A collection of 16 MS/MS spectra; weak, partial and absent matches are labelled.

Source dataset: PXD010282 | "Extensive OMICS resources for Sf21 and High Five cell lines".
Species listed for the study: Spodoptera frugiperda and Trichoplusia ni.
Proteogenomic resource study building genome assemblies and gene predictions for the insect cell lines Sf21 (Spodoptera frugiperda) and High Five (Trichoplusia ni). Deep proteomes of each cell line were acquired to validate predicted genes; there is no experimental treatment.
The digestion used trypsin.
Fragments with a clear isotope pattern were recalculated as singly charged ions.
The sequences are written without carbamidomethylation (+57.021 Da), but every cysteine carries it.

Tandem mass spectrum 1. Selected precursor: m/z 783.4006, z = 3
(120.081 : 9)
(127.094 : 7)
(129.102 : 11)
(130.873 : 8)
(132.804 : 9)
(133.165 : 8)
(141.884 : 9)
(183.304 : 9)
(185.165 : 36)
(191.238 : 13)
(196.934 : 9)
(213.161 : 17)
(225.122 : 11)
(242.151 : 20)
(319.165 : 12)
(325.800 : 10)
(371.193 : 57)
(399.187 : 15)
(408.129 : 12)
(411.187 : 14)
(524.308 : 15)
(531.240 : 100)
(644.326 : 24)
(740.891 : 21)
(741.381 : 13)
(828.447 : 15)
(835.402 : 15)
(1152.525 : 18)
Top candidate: unassigned

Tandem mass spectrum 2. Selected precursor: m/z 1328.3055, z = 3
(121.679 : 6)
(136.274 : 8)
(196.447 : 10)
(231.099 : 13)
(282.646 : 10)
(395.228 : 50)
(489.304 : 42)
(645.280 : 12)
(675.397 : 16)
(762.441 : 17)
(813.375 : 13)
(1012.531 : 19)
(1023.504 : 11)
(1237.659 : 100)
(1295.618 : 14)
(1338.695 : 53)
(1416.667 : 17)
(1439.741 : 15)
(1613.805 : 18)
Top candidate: TEVEDAPAPITVEEETIDISTESSTTPQSYSSVLQTK, probability 0.90
Mass error: -0.2 ppm | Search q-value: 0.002
Assigned peaks:
- 231.099: b2
- 489.304: y4
- 645.280: b6
- 675.397: y6
- 762.441: y7
- 813.375: b8
- 1012.531: y9
- 1023.504: b10
- 1237.659: y11
- 1338.695: y12
- 1439.741: y13
- 1613.805: y15

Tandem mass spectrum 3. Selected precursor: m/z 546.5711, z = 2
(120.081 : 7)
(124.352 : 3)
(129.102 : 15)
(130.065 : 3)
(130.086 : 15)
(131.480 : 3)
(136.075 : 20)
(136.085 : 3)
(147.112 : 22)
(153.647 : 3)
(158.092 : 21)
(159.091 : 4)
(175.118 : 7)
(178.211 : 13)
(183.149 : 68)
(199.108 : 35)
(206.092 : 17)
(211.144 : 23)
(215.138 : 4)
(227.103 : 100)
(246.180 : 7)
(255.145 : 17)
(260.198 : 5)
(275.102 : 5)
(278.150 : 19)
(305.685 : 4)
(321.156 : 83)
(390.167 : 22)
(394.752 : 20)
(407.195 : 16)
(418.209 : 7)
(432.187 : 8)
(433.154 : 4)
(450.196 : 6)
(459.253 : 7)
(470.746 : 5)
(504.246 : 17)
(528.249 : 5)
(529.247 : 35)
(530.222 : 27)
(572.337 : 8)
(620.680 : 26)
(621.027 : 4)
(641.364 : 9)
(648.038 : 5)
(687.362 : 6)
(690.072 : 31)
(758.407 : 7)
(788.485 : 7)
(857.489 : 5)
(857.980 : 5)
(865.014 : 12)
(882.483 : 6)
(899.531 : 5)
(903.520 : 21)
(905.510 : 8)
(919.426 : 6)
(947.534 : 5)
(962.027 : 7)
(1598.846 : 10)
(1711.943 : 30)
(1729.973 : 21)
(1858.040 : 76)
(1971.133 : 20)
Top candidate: no reliable match

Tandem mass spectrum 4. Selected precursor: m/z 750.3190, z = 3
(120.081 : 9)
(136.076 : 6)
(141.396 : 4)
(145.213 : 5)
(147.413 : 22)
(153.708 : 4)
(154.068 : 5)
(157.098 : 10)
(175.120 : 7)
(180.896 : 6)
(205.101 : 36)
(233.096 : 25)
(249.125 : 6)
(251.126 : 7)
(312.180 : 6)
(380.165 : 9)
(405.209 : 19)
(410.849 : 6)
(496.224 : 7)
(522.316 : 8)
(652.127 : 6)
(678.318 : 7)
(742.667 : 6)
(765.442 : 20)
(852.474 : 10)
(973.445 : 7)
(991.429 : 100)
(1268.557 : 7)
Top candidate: no confident match

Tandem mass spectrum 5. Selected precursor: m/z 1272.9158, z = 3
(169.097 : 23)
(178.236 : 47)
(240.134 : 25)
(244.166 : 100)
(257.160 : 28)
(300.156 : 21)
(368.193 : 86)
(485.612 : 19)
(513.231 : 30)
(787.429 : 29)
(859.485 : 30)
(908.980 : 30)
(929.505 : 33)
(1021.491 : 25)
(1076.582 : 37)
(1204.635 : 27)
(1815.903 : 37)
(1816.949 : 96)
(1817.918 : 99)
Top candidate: AM(ox)AGGDEAAGGEAGADSAEPAAQPATDQVQFAALGELMPK, probability 0.60; another sequence or form, probability 0.40
Assigned peaks:
- 240.134: PAA internal
- 244.166: y2
- 300.156: LGE internal
- 368.193: PAAQ internal
- 513.231: PATDQ internal
- 787.429: y7
- 929.505: y9
- 1076.582: y10
- 1204.635: y11
- 1815.903: y17

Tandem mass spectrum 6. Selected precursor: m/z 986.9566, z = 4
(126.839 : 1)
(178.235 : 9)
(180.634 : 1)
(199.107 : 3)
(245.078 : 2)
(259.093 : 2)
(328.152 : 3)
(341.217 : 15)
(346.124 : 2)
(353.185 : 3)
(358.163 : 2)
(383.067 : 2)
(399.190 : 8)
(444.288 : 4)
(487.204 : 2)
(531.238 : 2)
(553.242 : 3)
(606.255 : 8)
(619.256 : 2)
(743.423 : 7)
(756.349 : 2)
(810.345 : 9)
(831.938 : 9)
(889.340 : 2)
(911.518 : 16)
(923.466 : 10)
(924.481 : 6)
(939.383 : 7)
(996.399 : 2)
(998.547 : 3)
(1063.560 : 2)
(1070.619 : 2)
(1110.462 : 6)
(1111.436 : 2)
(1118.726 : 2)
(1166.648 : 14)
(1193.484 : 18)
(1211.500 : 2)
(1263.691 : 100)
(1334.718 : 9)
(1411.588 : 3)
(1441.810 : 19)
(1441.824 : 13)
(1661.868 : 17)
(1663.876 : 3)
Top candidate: ATQHDQEEGNTAEGSEEIDELPTEAPPASPAPAPHPPK, probability 0.90
Mass error: -0.3 ppm | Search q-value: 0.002
Assigned peaks:
- 199.107: PT internal
- 245.078: DE internal
- 259.093: EE internal
- 328.152: PTE internal
- 341.217: y3
- 346.124: SEE internal
- 353.185: PPAS internal
- 358.163: EID internal
- 399.190: PTEA internal
- 487.204: EEID internal
- 553.242: b5
- 606.255: b11++
- 743.423: y7
- 810.345: b7
- 911.518: y9
- 939.383: b8
- 996.399: b9
- 998.547: y10
- 1110.462: b10
- 1166.648: y12
- 1193.484: b11-H2O
- 1211.500: b11
- 1263.691: y13
- 1334.718: y14
- 1411.588: b13
- 1661.868: y17

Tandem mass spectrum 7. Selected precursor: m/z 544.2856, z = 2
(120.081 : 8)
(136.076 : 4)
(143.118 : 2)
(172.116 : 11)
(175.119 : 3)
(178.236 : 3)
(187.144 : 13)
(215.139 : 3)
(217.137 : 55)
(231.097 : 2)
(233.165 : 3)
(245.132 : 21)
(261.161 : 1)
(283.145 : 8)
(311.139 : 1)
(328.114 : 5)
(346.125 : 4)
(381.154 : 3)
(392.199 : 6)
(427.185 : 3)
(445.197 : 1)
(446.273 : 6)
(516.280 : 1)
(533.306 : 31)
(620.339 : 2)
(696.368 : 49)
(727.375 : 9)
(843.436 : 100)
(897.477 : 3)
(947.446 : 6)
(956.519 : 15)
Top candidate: MLFYSGTIR, probability 0.95
Mass error: +3.2 ppm | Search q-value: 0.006
Assigned peaks:
- 120.081: immonium F
- 136.076: immonium Y
- 175.119: y1
- 187.144: TI-CO internal
- 215.139: TI internal
- 217.137: a2
- 233.165: LF-CO internal
- 245.132: b2
- 261.161: LF internal
- 283.145: FY-CO internal
- 311.139: FY internal
- 392.199: b3
- 446.273: y4
- 516.280: y5-NH3
- 533.306: y5
- 696.368: y6
- 843.436: y7
- 956.519: y8

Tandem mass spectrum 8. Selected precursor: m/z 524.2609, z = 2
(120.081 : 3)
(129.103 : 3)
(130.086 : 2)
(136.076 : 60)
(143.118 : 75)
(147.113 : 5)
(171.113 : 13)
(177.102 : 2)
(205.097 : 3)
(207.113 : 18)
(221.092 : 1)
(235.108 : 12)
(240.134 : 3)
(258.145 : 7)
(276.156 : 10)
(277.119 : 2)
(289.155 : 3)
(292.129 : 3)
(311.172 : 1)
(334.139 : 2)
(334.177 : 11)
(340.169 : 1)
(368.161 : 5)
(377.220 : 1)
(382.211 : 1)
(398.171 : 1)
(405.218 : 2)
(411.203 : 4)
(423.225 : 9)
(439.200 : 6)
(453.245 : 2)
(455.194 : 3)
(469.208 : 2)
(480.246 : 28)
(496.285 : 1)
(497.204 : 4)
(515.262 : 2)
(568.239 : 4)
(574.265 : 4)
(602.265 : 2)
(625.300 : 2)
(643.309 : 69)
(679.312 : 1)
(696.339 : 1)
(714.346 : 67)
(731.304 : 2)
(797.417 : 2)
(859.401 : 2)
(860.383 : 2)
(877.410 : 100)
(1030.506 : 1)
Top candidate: GIYAYGFEK, probability 0.90
Mass error: -0.0 ppm
Assigned peaks:
- 120.081: immonium F
- 129.103: y1-H2O
- 130.086: y1-NH3
- 136.076: immonium Y
- 143.118: a2
- 147.113: y1
- 171.113: b2
- 177.102: GF-CO internal
- 205.097: GF internal
- 207.113: YA-CO internal
- 221.092: YG internal
- 235.108: YA internal
- 258.145: y2-H2O
- 276.156: y2
- 277.119: FE internal
- 292.129: AYG internal
- 334.139: GFE internal
- 334.177: b3
- 368.161: YGF internal
- 377.220: a4
- 398.171: YAY internal
- 405.218: b4
- 423.225: y3
- 439.200: AYGF internal
- 455.194: YAYG internal
- 480.246: y4
- 497.204: YGFE internal
- 515.262: p-H2O++
- 625.300: b6
- 643.309: y5
- 696.339: y6-H2O
- 714.346: y6
- 859.401: y7-H2O
- 860.383: y7-NH3
- 877.410: y7

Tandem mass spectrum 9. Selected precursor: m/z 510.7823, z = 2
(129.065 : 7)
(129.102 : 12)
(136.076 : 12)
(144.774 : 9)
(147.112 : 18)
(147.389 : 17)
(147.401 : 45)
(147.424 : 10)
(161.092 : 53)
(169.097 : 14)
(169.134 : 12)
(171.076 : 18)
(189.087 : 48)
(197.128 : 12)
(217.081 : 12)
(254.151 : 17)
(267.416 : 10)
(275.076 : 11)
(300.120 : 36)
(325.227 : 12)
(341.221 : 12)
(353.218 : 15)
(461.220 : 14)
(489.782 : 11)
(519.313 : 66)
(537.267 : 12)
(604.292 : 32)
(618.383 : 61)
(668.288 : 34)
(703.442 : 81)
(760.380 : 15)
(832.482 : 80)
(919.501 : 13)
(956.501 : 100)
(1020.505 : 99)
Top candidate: none found

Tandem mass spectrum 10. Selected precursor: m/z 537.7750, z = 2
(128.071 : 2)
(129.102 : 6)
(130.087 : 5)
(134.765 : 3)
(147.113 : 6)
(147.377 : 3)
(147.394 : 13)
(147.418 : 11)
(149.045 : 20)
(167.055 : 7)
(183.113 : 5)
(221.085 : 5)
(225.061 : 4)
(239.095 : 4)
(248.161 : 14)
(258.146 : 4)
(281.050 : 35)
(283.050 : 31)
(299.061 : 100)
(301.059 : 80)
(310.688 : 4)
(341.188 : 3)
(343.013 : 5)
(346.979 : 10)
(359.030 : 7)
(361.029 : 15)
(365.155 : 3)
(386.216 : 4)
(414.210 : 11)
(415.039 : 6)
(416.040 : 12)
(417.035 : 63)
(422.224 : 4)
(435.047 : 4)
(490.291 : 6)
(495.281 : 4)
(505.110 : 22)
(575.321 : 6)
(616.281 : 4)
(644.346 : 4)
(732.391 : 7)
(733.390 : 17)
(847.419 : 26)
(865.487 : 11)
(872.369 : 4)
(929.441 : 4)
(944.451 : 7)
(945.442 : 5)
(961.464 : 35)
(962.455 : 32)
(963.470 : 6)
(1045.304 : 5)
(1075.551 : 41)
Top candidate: INDNQLETK, probability 0.90
Mass error: +0.1 ppm | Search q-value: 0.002
Assigned peaks:
- 129.102: y1-H2O
- 130.087: y1-NH3
- 147.113: y1
- 248.161: y2
- 490.291: y4
- 732.391: y6
- 847.419: y7
- 961.464: y8

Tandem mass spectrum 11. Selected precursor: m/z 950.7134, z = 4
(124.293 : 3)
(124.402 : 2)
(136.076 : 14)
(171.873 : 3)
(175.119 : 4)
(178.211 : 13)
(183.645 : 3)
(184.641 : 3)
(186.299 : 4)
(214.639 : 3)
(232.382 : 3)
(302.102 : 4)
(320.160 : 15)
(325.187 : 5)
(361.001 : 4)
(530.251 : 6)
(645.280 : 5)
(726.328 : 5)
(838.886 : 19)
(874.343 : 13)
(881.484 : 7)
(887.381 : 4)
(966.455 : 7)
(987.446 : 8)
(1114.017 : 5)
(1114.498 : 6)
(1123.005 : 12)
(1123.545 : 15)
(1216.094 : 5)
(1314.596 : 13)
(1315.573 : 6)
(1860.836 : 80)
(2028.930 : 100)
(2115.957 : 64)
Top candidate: VGYLPVQTVLEGDALESPAPSPQHGAGAALGGDDMHSR, probability 0.90
Mass error: -0.7 ppm | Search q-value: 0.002
Assigned peaks:
- 136.076: immonium Y
- 175.119: y1
- 320.160: b3
- 325.187: PVQ internal
- 530.251: y4
- 645.280: y5
- 726.328: y15++
- 838.886: y17++
- 874.343: y8
- 966.455: y20++
- 987.446: y9
- 1114.017: y23-H2O++
- 1114.498: y23-NH3++
- 1123.005: y23++
- 1314.596: y14
- 1860.836: y19
- 2028.930: y21
- 2115.957: y22

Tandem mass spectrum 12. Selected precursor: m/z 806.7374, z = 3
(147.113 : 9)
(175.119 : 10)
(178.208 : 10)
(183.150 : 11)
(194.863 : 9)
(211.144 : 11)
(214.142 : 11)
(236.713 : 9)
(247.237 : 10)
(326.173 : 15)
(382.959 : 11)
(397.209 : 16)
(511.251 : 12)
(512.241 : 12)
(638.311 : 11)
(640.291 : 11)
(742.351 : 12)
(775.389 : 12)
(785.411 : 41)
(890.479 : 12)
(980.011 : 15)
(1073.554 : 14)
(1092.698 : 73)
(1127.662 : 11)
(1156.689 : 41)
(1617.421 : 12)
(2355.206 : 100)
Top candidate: no reliable match

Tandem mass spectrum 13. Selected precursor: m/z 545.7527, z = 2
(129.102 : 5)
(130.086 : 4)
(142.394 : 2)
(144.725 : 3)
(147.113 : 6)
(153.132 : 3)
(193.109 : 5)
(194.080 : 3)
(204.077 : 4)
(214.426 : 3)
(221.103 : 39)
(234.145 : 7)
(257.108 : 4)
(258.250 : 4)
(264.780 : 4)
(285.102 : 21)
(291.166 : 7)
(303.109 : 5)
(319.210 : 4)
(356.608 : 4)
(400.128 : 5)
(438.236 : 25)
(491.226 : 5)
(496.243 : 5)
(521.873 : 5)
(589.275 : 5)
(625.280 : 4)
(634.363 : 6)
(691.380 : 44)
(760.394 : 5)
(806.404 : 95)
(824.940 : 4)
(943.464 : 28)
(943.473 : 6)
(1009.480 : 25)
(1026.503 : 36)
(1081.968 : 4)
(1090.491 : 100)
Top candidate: none found

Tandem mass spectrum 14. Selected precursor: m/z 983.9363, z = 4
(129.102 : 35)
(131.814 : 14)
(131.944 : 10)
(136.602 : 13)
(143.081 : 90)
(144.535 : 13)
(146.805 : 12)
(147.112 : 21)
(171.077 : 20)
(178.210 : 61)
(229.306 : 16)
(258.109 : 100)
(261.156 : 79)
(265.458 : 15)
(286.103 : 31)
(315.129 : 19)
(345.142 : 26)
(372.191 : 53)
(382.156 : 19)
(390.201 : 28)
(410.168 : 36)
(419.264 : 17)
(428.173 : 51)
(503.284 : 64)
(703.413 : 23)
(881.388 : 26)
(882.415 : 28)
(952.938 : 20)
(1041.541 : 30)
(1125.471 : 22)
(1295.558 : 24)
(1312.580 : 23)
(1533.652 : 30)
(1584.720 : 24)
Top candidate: AADSTVETANEHSELNTSQADLDESM(ox)ESNHTVIENK, probability 0.90
Mass error: +0.6 ppm | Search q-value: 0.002
Assigned peaks:
- 129.102: y1-H2O
- 143.081: b2
- 147.112: y1
- 258.109: b3
- 261.156: y2
- 315.129: ANE internal
- 345.142: b4
- 372.191: y3-H2O
- 390.201: y3
- 428.173: b5-H2O
- 503.284: y4
- 881.388: y15++
- 1041.541: y9
- 1295.558: b13-H2O
- 1584.720: y14-CH4SO

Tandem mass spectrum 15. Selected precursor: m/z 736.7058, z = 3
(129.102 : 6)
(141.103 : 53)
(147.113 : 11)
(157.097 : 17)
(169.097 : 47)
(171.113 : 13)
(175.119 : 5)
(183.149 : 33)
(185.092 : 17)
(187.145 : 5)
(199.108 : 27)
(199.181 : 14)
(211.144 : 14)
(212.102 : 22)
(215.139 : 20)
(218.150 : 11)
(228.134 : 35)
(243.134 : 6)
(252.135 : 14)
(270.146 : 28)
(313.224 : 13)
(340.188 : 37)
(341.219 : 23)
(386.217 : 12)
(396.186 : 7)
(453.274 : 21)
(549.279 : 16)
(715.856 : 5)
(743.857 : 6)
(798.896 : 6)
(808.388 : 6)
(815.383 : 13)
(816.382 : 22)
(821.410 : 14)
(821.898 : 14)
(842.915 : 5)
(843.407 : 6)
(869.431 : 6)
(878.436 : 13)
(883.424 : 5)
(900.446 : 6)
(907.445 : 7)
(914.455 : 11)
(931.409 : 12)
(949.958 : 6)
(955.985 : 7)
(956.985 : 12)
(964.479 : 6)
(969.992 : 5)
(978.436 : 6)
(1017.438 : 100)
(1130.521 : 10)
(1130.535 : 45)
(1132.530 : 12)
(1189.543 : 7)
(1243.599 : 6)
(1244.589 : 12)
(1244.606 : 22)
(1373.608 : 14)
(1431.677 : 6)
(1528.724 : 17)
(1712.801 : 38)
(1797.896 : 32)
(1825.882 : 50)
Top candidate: EIPLFEDVEYSFFRAFAK, probability 0.40; another sequence or form, probability 0.60
Assigned peaks:
- 129.102: y1-H2O
- 147.113: y1
- 215.139: a2
- 218.150: y2
- 243.134: b2
- 340.188: b3
- 453.274: b4
- 1825.882: b15-H2O

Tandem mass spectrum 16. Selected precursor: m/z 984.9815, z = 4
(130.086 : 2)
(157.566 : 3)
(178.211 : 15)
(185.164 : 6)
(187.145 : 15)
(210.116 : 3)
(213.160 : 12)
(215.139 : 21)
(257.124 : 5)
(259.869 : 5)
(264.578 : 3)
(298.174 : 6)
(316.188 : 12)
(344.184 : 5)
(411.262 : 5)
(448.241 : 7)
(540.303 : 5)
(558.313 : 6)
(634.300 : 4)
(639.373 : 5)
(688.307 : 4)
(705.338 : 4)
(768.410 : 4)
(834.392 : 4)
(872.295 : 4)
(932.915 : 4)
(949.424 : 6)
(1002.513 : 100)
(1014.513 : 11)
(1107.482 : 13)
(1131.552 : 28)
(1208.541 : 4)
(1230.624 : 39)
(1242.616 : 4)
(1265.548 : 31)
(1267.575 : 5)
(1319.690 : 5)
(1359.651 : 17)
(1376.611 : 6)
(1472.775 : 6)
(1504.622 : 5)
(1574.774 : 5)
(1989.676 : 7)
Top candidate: VLVNDIAAHQASVDTLNDAGAQIVQQGTGTDEAGETAEK, probability 0.90
Mass error: -0.4 ppm | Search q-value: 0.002
Assigned peaks:
- 130.086: y1-NH3
- 185.164: a2
- 213.160: b2
- 257.124: GAQ internal
- 448.241: y4
- 634.300: y6
- 688.307: y7-NH3
- 705.338: y7
- 834.392: y8
- 949.424: y9
- 1107.482: y11
- 1208.541: y12
- 1265.548: y13
- 1359.651: y27++
- 1504.622: y15-NH3